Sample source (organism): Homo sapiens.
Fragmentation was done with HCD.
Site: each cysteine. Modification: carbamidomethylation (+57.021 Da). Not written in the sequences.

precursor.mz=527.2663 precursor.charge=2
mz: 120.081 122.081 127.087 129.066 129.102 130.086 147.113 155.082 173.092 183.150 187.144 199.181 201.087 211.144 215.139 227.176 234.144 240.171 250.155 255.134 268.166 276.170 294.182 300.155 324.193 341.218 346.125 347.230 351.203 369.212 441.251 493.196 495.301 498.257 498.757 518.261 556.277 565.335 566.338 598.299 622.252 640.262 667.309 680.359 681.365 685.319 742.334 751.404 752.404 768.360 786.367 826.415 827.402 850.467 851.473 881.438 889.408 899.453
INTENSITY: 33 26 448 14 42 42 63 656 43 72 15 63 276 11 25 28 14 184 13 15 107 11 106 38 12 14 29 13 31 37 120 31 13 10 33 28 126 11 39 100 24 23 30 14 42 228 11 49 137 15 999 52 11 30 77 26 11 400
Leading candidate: GPITEDFFK (prob. 99%)
PTMs: none; Precursor mass error: +0.2 ppm; Share of listed intensity explained: 77%; Bond coverage: 8 of 8; Protein: Conserved oligomeric Golgi complex subunit 6 (COG6, Q9Y2V7); Organism: Homo sapiens; Neutral mass: 1052.518 Da
What each peak is: imm(F) 120.081, a2 127.087, y1-H2O 129.102, y1-NH3 130.086, y1 147.113, b2 155.082, PI-CO internal 183.150, IT-CO internal 187.144, PI internal 211.144, IT internal 215.139, a3 240.171, b3-H2O 250.155, b3 268.166, y2-H2O 276.170, y2 294.182, a4 341.218, TED internal 346.125, b4-H2O 351.203, b4 369.212, y3 441.251, TEDF internal 493.196, b5 498.257, y8 2+ 498.757, prec-H2O 2+ 518.261, y4 556.277, y5-H2O 667.309, y5 685.319, b7-H2O 742.334, y6-H2O 768.360, y6 786.367, y7-H2O 881.438, b8-H2O 889.408, y7 899.453